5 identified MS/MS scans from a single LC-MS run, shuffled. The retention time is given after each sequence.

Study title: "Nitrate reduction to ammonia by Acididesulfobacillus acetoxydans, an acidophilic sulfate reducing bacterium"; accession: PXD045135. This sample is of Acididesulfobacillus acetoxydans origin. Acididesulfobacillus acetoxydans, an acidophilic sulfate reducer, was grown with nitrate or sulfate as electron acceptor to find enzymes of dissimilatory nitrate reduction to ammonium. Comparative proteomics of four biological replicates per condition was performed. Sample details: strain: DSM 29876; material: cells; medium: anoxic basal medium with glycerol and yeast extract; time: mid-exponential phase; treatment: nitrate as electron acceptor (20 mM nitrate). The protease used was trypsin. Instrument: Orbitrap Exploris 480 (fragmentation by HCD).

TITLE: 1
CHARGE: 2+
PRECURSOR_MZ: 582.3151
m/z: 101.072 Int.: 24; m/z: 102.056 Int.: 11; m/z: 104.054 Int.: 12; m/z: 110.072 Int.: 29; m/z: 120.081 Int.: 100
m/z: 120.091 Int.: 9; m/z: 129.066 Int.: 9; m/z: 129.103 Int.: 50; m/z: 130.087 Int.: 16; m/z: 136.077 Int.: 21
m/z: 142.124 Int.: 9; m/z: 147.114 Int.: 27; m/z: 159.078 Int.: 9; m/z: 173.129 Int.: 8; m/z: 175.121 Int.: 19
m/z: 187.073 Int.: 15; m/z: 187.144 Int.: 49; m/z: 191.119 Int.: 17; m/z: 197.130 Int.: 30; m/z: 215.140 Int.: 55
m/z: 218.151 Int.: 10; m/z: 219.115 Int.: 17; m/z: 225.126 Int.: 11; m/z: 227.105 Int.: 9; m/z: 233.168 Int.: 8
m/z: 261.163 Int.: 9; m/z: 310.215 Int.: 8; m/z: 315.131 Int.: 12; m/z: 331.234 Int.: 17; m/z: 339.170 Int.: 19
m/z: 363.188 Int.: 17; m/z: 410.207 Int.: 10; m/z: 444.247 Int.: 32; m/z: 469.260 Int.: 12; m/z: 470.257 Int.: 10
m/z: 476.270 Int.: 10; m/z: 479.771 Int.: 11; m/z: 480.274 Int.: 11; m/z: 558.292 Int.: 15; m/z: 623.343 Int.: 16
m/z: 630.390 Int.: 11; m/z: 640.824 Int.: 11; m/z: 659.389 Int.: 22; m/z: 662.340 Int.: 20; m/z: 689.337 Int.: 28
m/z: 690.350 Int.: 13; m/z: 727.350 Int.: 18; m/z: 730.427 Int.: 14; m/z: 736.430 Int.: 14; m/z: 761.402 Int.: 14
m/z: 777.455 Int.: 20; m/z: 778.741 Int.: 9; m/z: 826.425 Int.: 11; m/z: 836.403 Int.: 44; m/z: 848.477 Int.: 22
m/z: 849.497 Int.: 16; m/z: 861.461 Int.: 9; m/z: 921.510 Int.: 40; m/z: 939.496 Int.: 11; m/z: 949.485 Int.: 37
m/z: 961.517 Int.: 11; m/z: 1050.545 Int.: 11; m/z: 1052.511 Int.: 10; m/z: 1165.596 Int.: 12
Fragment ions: 147.114 [y1 +K], 444.247 [y4 +PAE], 558.292 [y5 +N], 689.337 [y6 +M], 836.403 [y7 +F], 949.485 [y8 +L], 1050.545 [y9 +T], 215.140 [b2 +LT], 129.103 [y1-H2O], 130.087 [y1-NH3], 197.130 [b2-H2O], 310.215 [b3-H2O], 187.144 [a2], 102.056 [immonium E], 104.054 [immonium M], 120.081 [immonium F]
Candidate sequences:
#1 LTLFMNPAEK, 0.99
tR = 27.6 min

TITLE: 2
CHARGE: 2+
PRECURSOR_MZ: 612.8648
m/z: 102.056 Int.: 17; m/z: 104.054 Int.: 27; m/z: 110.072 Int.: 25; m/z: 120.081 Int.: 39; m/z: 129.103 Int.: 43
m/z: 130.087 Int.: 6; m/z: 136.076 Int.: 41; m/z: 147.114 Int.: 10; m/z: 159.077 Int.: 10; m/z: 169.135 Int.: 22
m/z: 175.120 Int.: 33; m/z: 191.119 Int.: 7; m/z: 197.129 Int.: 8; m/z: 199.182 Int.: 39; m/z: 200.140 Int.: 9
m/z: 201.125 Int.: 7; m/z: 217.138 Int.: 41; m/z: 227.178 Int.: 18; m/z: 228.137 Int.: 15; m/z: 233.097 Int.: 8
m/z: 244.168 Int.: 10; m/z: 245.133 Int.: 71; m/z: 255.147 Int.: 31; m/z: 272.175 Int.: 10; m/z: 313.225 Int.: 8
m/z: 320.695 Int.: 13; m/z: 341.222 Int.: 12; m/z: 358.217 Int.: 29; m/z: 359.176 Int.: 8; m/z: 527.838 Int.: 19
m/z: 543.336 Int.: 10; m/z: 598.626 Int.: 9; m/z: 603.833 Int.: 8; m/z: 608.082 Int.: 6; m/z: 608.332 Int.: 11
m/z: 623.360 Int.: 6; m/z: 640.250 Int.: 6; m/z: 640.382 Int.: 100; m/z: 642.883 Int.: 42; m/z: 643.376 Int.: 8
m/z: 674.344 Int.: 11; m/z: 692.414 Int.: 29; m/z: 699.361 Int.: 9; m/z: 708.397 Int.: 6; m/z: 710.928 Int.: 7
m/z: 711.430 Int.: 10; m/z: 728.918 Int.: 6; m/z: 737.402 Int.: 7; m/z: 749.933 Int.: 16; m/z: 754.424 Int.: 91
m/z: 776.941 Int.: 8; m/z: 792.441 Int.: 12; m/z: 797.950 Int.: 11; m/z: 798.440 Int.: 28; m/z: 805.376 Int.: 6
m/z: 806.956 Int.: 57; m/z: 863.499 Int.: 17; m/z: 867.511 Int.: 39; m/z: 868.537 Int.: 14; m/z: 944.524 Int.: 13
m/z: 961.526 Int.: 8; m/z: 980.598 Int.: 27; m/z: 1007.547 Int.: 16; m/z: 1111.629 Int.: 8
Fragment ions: 175.120 [y1 +R], 640.382 [y6], 320.695 [y6^2], 754.424 [y7 +N], 867.511 [y8 +I], 980.598 [y9 +L], 1111.629 [y10 +M], 245.133 [b2 +IM], 358.217 [b3 +L], 623.360 [y6-NH3], 737.402 [y7-NH3], 217.138 [a2], 341.222 [int LIN], 104.054 [immonium M]
Candidate sequences:
#1 IMLINPPASLR, 0.99
tR = 28.5 min

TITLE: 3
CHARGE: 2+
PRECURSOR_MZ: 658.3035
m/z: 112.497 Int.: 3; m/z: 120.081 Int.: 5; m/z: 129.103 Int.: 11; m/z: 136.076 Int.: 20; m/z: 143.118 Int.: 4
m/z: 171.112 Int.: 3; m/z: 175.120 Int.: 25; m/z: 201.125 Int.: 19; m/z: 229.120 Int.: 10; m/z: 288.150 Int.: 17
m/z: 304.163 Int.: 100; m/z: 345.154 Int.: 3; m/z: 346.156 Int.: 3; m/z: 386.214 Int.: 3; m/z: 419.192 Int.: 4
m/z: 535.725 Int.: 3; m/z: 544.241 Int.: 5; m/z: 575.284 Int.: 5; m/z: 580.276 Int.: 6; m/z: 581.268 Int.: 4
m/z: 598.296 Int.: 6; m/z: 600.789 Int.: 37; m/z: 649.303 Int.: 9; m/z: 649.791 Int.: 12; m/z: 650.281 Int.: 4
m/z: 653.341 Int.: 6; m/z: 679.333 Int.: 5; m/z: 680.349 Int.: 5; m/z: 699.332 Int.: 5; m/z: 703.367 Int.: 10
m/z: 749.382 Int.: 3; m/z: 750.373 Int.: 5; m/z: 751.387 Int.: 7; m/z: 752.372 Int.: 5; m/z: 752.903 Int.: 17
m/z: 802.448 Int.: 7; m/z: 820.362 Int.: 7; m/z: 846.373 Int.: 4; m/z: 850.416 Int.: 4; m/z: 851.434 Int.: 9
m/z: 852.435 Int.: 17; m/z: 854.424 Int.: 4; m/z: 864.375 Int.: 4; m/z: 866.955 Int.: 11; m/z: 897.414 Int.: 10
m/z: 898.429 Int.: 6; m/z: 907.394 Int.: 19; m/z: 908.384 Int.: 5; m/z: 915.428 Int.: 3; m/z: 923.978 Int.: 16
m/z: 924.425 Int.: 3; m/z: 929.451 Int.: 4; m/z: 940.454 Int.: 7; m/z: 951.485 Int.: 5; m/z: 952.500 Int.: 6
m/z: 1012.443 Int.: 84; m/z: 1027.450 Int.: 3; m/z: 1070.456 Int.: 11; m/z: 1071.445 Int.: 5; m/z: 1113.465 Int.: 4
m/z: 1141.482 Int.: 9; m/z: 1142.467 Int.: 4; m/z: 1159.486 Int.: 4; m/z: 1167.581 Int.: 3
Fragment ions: 175.120 [y1 +R], 304.163 [y2 +E], 419.192 [y3 +D], 575.284 [y4 +R], 924.425 [y7 +SFD], 544.241 [y8^2 +Y], 600.789 [y9^2 +L], 229.120 [b2 +DL], 897.414 [b7], 1012.443 [b8 +D], 1141.482 [b9 +E], 820.362 [y6-NH3], 907.394 [y7-NH3], 1070.456 [y8-NH3], 535.725 [y8-NH3^2], 201.125 [a2], 649.303 [precursor-H2O^2], 649.791 [precursor-NH3^2], 120.081 [immonium F], 136.076 [immonium Y]
Candidate sequences:
#1 DLYSFDRDER, 0.99
tR = 19.3 min

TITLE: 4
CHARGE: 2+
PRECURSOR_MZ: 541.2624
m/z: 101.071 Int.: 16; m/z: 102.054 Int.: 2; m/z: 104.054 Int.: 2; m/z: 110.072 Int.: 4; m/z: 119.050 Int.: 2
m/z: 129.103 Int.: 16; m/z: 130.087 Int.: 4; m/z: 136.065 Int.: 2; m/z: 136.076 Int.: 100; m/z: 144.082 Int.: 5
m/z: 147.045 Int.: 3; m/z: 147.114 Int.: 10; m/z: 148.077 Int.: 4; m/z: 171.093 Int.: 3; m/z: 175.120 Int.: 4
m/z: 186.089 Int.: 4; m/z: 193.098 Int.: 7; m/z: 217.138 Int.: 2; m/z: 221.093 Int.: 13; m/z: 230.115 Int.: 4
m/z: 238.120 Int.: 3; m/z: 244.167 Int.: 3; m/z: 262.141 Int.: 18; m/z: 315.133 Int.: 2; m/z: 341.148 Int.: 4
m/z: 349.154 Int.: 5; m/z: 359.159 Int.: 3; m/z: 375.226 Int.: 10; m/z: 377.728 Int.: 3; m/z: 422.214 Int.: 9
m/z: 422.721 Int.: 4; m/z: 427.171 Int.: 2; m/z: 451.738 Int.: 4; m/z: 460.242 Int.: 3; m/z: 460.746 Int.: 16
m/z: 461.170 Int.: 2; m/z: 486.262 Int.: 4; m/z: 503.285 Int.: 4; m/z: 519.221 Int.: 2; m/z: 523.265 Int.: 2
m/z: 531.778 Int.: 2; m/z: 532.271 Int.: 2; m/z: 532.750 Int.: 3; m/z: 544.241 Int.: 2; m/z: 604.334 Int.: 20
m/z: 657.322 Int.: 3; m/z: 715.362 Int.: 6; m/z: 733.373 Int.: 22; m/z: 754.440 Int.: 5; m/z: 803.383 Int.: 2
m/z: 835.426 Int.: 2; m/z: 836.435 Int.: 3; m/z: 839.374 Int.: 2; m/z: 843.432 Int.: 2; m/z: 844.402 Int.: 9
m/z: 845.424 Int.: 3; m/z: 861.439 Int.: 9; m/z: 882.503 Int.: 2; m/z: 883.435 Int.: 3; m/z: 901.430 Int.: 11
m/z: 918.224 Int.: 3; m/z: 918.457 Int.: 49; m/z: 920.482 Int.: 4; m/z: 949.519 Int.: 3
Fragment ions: 147.114 [y1 +K], 262.141 [y2 +D], 375.226 [y3 +I], 503.285 [y4 +Q], 604.334 [y5 +T], 733.373 [y6 +E], 861.439 [y7 +Q], 918.457 [y8 +G], 221.093 [b2 +YG], 349.154 [b3 +Q], 129.103 [y1-H2O], 130.087 [y1-NH3], 486.262 [y4-NH3], 715.362 [y6-H2O], 843.432 [y7-H2O], 844.402 [y7-NH3], 422.214 [y7-H2O^2], 901.430 [y8-NH3], 461.170 [b4-NH3], 193.098 [a2], 532.750 [precursor-NH3^2], 186.089 [int GQ], 230.115 [int TQ], 315.133 [int GQE], 341.148 [int QET-H2O], 359.159 [int QET], 101.071 [immonium Q], 136.076 [immonium Y]
Candidate sequences:
#1 YGQETQIDK, 0.99
tR = 7.7 min

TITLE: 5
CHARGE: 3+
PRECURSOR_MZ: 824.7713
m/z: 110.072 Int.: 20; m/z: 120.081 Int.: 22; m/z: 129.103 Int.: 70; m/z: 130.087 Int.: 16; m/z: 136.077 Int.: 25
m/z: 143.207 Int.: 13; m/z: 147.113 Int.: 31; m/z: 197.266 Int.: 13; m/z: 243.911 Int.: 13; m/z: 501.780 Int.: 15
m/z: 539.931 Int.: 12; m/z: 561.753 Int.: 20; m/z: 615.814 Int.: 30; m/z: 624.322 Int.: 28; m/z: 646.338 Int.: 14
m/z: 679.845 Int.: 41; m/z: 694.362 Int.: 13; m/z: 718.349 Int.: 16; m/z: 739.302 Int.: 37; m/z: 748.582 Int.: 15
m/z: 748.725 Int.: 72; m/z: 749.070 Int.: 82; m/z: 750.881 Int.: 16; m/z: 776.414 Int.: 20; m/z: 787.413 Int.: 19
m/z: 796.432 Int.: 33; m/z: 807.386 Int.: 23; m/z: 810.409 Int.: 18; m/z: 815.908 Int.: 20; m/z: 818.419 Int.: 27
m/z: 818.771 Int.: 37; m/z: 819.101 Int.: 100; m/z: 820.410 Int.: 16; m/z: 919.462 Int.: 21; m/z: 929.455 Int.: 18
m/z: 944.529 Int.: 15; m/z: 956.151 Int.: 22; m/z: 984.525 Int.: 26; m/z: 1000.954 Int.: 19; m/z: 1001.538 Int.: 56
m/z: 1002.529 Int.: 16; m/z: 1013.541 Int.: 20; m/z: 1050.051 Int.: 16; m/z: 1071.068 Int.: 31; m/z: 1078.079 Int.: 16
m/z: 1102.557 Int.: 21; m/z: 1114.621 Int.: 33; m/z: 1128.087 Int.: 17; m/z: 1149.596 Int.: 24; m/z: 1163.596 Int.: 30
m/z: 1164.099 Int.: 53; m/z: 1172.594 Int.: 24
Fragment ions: 147.113 [y1 +K], 718.349 [y6], 944.529 [y8 +LL], 1001.538 [y9 +G], 1114.621 [y10 +L], 1102.557 [b9], 615.814 [b10^2 +Q], 679.845 [b11^2 +Q], 1013.541 [b17^2], 1071.068 [b18^2 +D], 1128.087 [b19^2 +N], 1163.596 [b20^2 +A], 129.103 [y1-H2O], 130.087 [y1-NH3], 984.525 [y9-NH3], 818.771 [precursor-H2O^3], 819.101 [precursor-NH3^3], 1164.099 [b20^2 iso1]
Candidate sequences:
#1 LDKMRETVEQQLGLLRDDNAK, 0.99
tR = 26.4 min